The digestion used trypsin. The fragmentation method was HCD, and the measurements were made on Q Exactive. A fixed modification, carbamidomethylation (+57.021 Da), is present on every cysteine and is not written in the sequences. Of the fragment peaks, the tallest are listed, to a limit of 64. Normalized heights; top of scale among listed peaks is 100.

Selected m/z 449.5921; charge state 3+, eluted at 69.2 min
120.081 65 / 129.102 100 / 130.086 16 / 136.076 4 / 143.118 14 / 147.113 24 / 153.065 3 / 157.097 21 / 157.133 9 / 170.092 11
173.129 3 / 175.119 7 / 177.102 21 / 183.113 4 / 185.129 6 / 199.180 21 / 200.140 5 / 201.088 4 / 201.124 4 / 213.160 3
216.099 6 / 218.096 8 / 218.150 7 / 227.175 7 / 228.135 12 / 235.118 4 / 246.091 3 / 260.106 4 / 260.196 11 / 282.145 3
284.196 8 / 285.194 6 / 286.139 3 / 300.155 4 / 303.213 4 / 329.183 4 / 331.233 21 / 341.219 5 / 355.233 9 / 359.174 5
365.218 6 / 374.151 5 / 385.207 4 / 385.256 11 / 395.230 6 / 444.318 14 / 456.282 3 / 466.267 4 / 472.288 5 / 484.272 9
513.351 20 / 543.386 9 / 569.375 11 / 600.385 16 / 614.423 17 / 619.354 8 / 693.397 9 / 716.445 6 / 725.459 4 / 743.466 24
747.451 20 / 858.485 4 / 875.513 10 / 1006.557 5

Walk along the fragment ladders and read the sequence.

Precursor neutral mass is 1345.754 Da (m/z 449.5921, charge state 3+).

y ions, from the C-terminus, starting at water plus a proton (19.018):
y1 147.113: +128.095 = K
y2 303.213: +156.100 = R
y4 513.351: +210.138 = a gap (could be L/I + P, in either order)
y5 600.385: +87.034 = S
y6 747.451: +147.066 = F
y7 875.513: +128.062 = Q
y8 1006.557: +131.044 = M
Step from the last y ion to MH+: 340.20 = residues not identified by this step

The b-ion series, read from the N-terminus, with a start of 1.007 (one proton):
b2 227.175: +226.168 = perhaps L/I + L/I
b3 341.219: +114.044 = N

Together the steps give <gap 226.168>NMQFS<gap 210.138>RK, with each open stretch written as its mass.

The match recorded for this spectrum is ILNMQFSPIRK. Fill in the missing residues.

The gap of 226.168 is IL, calculated 226.168.
The gap of 210.138 is PI, calculated 210.137.
Peptide mass: 1345.754 Da (calculated).

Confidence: firm
Fragment ions: 147.113 = y1 | 303.213 = y2 | 513.351 = y4 | 600.385 = y5 | 747.451 = y6 | 875.513 = y7 | 1006.557 = y8 | 227.175 = b2 | 341.219 = b3 | 129.102 = y1-H2O | 130.086 = y1-NH3 | 200.140 = y3-NH3 2+ | 858.485 = y7-NH3 | 199.180 = a2 | 359.174 = internal LNM | 374.151 = internal NMQ | 120.081 = Imm-F